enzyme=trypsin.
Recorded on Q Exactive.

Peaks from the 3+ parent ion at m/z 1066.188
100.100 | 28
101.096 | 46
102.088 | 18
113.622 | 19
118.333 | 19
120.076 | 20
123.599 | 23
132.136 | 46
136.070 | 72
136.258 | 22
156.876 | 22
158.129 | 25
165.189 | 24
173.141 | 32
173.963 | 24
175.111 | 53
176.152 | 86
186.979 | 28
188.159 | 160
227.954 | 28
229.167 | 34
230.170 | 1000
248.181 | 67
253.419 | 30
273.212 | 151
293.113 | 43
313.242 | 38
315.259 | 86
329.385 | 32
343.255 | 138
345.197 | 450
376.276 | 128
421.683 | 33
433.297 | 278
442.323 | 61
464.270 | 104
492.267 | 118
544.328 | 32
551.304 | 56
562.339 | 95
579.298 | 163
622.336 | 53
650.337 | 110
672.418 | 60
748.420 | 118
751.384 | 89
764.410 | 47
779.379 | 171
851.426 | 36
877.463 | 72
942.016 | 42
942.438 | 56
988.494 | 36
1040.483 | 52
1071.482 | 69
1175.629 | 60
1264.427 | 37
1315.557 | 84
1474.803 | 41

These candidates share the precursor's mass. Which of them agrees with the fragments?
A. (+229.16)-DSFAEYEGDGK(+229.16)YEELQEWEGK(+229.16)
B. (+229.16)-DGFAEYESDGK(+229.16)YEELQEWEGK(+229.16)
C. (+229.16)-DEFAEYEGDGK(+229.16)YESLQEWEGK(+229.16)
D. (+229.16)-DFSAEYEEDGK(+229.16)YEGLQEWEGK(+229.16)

D = (+229.16)-DFSAEYEEDGK(+229.16)YEGLQEWEGK(+229.16). Looking at matched b and y ions, we get 11 for A, 6 for B, 6 for C and 14 for D.

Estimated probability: 99%
Annotated peaks: 230.17 is whole tag | 293.11 is internal EY | 345.20 is b1 | 376.28 is y1 | 433.30 is y2 | 464.27 is a2 | 492.27 is b2 | 544.33 is y3-H2O | 551.30 is a3 | 562.34 is y3 | 579.30 is b3 | 622.34 is a4 | 650.34 is b4 | 748.42 is y4 | 751.38 is a5 | 779.38 is b5 | 877.46 is y5 | 942.44 is b6 | 988.49 is y6-NH3 | 1071.48 is b7 | 1175.63 is y8 | 1315.56 is b9